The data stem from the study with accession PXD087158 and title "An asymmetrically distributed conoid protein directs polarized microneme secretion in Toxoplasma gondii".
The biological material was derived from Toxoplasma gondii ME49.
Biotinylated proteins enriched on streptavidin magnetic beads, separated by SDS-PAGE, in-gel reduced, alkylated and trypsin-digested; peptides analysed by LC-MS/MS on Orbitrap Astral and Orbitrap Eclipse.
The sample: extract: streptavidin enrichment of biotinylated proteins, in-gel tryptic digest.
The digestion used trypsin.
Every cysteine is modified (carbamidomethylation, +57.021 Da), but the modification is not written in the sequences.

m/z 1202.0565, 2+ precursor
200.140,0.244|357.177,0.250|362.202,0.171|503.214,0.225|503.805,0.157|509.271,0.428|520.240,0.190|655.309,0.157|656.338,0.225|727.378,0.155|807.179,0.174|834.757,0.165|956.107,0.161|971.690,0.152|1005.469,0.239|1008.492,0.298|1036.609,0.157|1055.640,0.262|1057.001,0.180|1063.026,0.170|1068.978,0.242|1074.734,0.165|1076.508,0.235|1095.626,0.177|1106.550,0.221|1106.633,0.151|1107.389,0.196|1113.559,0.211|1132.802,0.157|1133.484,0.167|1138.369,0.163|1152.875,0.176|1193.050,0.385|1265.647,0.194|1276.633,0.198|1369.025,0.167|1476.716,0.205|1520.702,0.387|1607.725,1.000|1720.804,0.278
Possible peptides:
1. QVEYYLSDESLAYDAFFQSK, high
PTMs: none | Error: +1.3 ppm | Share of listed intensity explained: 50% | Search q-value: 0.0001 | Protein match: HTH La-type RNA-binding domain-containing protein (TGME49_268950, S8G965) | Protein positions: 83-102 | Organism: Toxoplasma gondii | Stretches of unproven order: Q1-E3, D8-E9, S10-L11, Y13-D14, Q18-K20
Marked peaks:
362.202  y_3
509.271  y_4
656.338  y_5
727.378  y_6
1005.469  y_8
1076.508  y_9
1276.633  y_11
1520.702  y_13
1607.725  y_14
1720.804  y_15
357.177  b_3
520.240  b_4
503.214  b_4-NH3
200.140  a_2
1193.050  prec-H2O²⁺